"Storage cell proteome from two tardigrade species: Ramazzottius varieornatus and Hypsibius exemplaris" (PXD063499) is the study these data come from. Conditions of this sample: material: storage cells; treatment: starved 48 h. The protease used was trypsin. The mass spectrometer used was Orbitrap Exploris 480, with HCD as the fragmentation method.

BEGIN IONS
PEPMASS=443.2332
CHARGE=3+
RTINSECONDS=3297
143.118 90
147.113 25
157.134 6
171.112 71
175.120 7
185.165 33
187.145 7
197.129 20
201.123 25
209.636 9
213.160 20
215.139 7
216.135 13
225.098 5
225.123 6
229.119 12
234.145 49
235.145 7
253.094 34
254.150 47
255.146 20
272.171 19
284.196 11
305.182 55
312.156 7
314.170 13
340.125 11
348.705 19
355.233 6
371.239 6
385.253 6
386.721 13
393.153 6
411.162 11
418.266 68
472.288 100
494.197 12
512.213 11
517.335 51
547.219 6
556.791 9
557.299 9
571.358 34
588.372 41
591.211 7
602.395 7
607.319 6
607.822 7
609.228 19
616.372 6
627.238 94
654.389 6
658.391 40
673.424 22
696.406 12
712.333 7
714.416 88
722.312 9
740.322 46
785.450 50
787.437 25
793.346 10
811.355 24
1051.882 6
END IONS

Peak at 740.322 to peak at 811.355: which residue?
For a gap of 71.033, the match is alanine (A), with residue mass 71.037.

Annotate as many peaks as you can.
147.113,y1 +K
234.145,y2 +S
305.182,y3 +A
418.266,y4 +I
209.636,y4++
517.335,y5 +V
588.372,y6 +A
253.094,b2 +DH
340.125,b3 +S
411.162,b4 +A
512.213,b5 +T
627.238,b6 +D
740.322,b7 +L
811.355,b8 +A
216.135,y2-H2O
201.123,y4-NH3++
393.153,b4-H2O
494.197,b5-H2O
609.228,b6-H2O
722.312,b7-H2O
793.346,b8-H2O
225.098,a2
143.118,internal AV-CO
171.112,internal AV
185.165,internal VI-CO
213.160,internal VI
229.119,internal DL
284.196,internal LAV
355.233,internal AVIA

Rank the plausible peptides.
1. DHSATDLAVIASK: 99%

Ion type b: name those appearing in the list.
b2, b3, b4, b5, b6, b7 and b8.